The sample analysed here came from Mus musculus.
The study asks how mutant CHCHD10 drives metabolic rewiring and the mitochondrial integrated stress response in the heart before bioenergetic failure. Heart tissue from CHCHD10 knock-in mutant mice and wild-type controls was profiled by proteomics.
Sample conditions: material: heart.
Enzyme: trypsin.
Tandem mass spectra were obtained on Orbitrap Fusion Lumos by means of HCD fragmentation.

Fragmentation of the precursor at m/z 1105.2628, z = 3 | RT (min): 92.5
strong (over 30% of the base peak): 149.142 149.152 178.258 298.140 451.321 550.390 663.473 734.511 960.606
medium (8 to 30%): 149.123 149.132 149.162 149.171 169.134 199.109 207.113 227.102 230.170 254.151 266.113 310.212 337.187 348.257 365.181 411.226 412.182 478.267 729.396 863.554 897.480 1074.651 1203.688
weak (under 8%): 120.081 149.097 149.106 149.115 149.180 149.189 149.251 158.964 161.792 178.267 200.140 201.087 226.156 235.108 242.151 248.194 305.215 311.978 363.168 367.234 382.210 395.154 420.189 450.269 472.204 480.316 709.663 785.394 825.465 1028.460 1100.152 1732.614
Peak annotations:
451.32 y1 +K(tmtpro)
550.39 y2 +V
663.47 y3 +I
734.51 y4 +A
863.55 y5 +E
960.61 y6 +P
1074.65 y7 +N
1203.69 y8 +E
235.11 b2 +SF
363.17 b3 +Q
420.19 b4 +G
729.40 b7 +PVL
207.11 a2
199.11 internal-PE-CO
201.09 internal-AE
227.10 internal-PE
242.15 internal-VAA
254.15 internal-GPV
298.14 internal-PEA
310.21 internal-PVL
367.23 internal-GPVL
382.21 internal-QGPV
411.23 internal-PEAI
412.18 internal-AENP
472.20 internal-NIED
480.32 internal-PVLIG
120.08 immonium F
305.22 tag ion
Assignment: SFQGPVLIGSAQGGVNIEDVAAENPEAIVK(tmtpro)
Match confidence: very likely
Mods: a TMTpro tag on K30 | Precursor error: +4.2 ppm | Explained intensity: 58% | Cleavages seen: 12 of 29 | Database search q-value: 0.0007 | Protein match: Succinate--CoA ligase [ADP-forming] subunit beta, mitochondrial (Sucla2, Q9Z2I9) | Position in protein: 176-205 | Measured neutral mass: 3312.767 Da | Order not fixed by the main ion series: S1-F2, P5-L7, I8-A22